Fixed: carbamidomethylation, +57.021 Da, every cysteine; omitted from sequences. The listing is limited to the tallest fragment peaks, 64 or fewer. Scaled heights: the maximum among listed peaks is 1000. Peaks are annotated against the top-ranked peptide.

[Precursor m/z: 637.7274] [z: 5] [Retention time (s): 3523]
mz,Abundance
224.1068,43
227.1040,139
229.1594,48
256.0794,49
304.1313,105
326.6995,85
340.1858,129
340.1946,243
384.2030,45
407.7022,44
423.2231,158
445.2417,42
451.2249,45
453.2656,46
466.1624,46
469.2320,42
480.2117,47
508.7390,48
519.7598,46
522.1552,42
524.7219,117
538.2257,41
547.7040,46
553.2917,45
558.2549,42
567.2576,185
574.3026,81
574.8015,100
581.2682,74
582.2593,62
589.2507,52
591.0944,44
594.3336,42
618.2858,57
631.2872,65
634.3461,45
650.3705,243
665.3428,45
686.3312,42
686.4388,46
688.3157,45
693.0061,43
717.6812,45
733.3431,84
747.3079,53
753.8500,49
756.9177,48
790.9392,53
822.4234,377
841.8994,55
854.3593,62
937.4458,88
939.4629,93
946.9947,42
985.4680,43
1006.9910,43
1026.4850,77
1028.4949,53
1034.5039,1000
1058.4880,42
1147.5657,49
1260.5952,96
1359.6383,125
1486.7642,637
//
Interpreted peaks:
int. EP: 227.1040
b3-H2O: 304.1313
int. PEI: 340.1858
y8++: 469.2320
y9-H2O++: 508.7390
b9++: 524.7219
y10++: 574.3026
y10++ M+1: 574.8015
b10++: 581.2682
y5: 650.3705
y7: 822.4234
b7: 854.3593
y8: 937.4458
y9: 1034.5039
y10: 1147.5657
b11: 1260.5952
y13: 1486.7642
Rank 1: YASICQMHGIVPIVEPEILPDGDHD[Dehydrated]LKR
Conf.: 0.30

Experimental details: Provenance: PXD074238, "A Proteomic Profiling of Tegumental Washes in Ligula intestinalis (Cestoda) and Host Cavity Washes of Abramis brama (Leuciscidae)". Sample details: extract: PBS wash with protease inhibitors. The sample was digested using trypsin. Measured on timsTOF Pro.